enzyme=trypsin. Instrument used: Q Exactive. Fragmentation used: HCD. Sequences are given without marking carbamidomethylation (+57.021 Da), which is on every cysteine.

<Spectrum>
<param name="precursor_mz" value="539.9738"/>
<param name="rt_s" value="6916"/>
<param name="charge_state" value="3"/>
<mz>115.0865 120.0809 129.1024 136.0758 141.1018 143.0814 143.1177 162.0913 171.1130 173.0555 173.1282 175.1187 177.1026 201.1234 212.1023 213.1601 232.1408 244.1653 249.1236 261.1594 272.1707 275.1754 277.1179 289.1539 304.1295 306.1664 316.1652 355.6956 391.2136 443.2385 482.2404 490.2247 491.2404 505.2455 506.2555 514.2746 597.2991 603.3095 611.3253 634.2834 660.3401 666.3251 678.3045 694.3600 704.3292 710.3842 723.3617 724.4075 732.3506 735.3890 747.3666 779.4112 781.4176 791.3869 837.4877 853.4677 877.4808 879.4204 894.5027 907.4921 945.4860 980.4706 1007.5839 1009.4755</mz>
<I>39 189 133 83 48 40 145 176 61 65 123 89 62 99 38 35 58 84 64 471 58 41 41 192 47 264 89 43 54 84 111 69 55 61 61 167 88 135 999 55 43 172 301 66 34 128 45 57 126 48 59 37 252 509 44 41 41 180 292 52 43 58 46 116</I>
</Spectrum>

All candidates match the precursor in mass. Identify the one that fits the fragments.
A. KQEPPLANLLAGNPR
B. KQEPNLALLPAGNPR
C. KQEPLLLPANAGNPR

B, sequence KQEPNLALLPAGNPR. b and y ions matched to peaks: 4 for A, 15 for B and 4 for C.

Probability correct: 99%
Peak identities: 175.12 y1, 272.17 y2, 443.24 y4, 514.27 y5, 611.33 y6, 306.17 y6^2, 724.41 y7, 837.49 y8, 597.30 b5, 710.38 b6, 355.70 b6^2, 781.42 b7, 391.21 b7^2, 894.50 b8, 1007.58 b9, 249.12 y5-NH3^2, 120.08 b2-H2O^2, 877.48 b8-NH3